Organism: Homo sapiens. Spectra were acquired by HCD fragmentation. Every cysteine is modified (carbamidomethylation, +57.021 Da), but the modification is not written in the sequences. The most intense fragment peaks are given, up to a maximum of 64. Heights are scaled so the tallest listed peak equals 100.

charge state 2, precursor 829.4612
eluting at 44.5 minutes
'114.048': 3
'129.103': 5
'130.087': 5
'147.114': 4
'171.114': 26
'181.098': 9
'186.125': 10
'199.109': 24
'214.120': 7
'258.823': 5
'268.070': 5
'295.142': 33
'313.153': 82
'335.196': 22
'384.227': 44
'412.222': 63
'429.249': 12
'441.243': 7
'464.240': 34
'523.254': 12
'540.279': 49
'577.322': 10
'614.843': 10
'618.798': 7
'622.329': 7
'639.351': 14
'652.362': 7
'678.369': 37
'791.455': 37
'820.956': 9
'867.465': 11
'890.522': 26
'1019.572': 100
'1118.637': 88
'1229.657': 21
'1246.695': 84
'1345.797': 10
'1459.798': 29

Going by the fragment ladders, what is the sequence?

For the precursor at m/z 829.4612 in charge state 2+, the neutral mass is 1656.908 Da.

Here is the y series, read from the C-terminus and starting from water plus a proton (19.018):
y1 147.114: +128.096 = K
y3 335.196: +188.082 = a gap that fits S + T (order open)
y4 464.240: +129.044 = E
y5 577.322: +113.082 = L/I
y6 678.369: +101.047 = T
y7 791.455: +113.086 = L/I
y8 890.522: +99.067 = V
y9 1019.572: +129.050 = E
y10 1118.637: +99.065 = V
y11 1246.695: +128.058 = Q
y13 1459.798: +213.103 = a gap that fits G + R, or N + V (order open)
Between the last y ion and the whole peptide (MH+): 198.12 = a gap that fits P + T, or V + V (order open)

b series | from N-terminus | start H+ (1.007):
b2 199.109: +198.102 = a gap that fits P + T (order open)
b3 313.153: +114.044 = N
b4 412.222: +99.069 = V
b5 540.279: +128.057 = Q
b6 639.351: +99.072 = V
b8 867.465: +228.114 = a gap that fits D + L/I, or E + V (order open)

So far the sequence reads <gap 198.102>NVQVEVLTLE<gap 188.082>K, with masses in place of the unread parts. Leu and Ile weigh the same, so both are written L.

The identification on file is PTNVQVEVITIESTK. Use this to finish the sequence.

198.102: PT, 198.100 by calculation
188.082: ST, 188.080 by calculation
Peptide mass: 1656.893 Da (calculated).

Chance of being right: 99%
Peak labels: 147.114 (y1), 335.196 (y3), 464.240 (y4), 577.322 (y5), 678.369 (y6), 791.455 (y7), 890.522 (y8), 1019.572 (y9), 1118.637 (y10), 1246.695 (y11), 1459.798 (y13), 199.109 (b2), 313.153 (b3), 412.222 (b4), 540.279 (b5), 639.351 (b6), 867.465 (b8), 129.103 (y1-H2O), 130.087 (y1-NH3), 1229.657 (y11-NH3), 614.843 (y11-H2O²⁺), 181.098 (b2-H2O), 295.142 (b3-H2O), 523.254 (b5-NH3), 622.329 (b6-NH3), 171.114 (a2), 384.227 (a4), 820.956 (p-NH3²⁺), 186.125 (internal-NV-CO), 214.120 (internal-NV)